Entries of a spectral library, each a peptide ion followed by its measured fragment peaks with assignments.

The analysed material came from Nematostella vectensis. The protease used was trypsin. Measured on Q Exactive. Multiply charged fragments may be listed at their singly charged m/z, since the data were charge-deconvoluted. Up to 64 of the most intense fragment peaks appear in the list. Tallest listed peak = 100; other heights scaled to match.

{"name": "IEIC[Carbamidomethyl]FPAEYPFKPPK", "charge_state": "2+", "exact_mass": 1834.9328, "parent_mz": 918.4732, "m_z": [129.102, 133.044, 140.047, 143.240, 147.112, 169.098, 175.119, 187.108, 215.139, 225.123, 242.150, 243.134, 244.166, 245.129, 253.139, 274.122, 280.111, 298.139, 303.400, 308.106, 312.159, 330.181, 341.219, 356.218, 373.223, 385.153, 403.168, 421.193, 452.334, 458.269, 459.223, 461.200, 469.315, 507.773, 516.249, 536.283, 546.284, 550.234, 587.819, 608.279, 660.856, 663.320, 705.325, 713.435, 796.466, 797.914, 833.421, 876.502, 877.492, 902.453, 925.437, 937.457, 949.461, 1023.514, 1025.475, 1026.447, 1064.518, 1102.541, 1173.635, 1175.619, 1189.545, 1303.619, 1320.695, 1325.670], "intensity": [17, 4, 7, 3, 3, 3, 3, 3, 15, 5, 14, 57, 15, 7, 7, 14, 6, 6, 3, 7, 4, 6, 74, 12, 34, 5, 5, 7, 3, 3, 6, 5, 5, 3, 6, 5, 3, 13, 5, 5, 4, 4, 5, 19, 5, 5, 33, 13, 6, 13, 5, 4, 4, 5, 6, 5, 4, 5, 100, 6, 5, 5, 32, 4], "ion": ["y1-H2O", "imm(C(cam))", "", "", "y1", "int PA", "", "", "a2", "b2-H2O", "", "b2", "y2", "int FP", "", "int IC[Carbamidomethyl]", "int C[Carbamidomethyl]F-CO", "int PAE", "", "int C[Carbamidomethyl]F", "", "", "y3", "b3", "int PFK", "int EIC[Carbamidomethyl]-H2O", "int EIC[Carbamidomethyl]", "int IC[Carbamidomethyl]F", "", "", "", "int PAEY", "y4", "", "b4", "int YPFK", "", "int EIC[Carbamidomethyl]F", "", "", "y11 2+", "b5", "int PAEYPF", "y6", "", "", "", "y7", "", "", "", "", "", "", "", "", "", "", "y10", "", "", "", "y11", ""]}
Reliability: 0.99

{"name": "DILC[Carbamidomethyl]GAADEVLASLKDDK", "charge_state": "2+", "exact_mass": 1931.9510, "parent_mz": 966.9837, "m_z": [133.043, 136.076, 147.113, 159.092, 175.119, 183.149, 201.123, 211.144, 217.080, 228.134, 229.118, 246.127, 253.171, 262.139, 274.122, 289.095, 297.183, 327.206, 331.143, 341.217, 342.200, 359.229, 376.223, 377.167, 389.147, 396.153, 421.209, 475.161, 505.262, 582.237, 602.288, 618.344, 630.285, 657.322, 679.293, 703.264, 705.382, 776.419, 816.347, 889.506, 890.497, 909.467, 929.438, 945.391, 958.465, 973.490, 988.569, 1026.459, 1044.461, 1054.504, 1099.575, 1117.610, 1170.611, 1232.636, 1302.651, 1303.674, 1363.682, 1374.701, 1431.727, 1563.785, 1573.747, 1591.757, 1704.843, 1932.949], "intensity": [4, 16, 7, 3, 2, 8, 38, 3, 2, 8, 50, 3, 3, 18, 7, 12, 2, 3, 2, 6, 18, 4, 4, 7, 3, 2, 3, 3, 13, 2, 2, 4, 4, 8, 14, 2, 23, 24, 3, 17, 7, 3, 3, 3, 8, 2, 13, 3, 3, 18, 5, 15, 3, 26, 3, 37, 3, 8, 59, 3, 6, 56, 39, 100], "ion": ["imm(C(cam))", "", "y1", "", "", "", "a2", "", "", "", "b2", "int LC[Carbamidomethyl]-CO", "", "y2", "int LC[Carbamidomethyl]", "int C[Carbamidomethyl]GA", "", "", "int LC[Carbamidomethyl]G", "", "b3", "", "", "y3", "", "", "", "", "y4", "", "", "y5", "b6", "", "", "", "y6", "y7", "b8", "y8", "", "y17 2+", "", "b9", "precursor-NH3 2+", "", "y9", "b10-H2O", "b10", "", "", "y10", "", "y11", "", "y12", "", "y13", "y14", "", "y15-H2O", "y15", "y16", "precursor"]}
Reliability: 0.99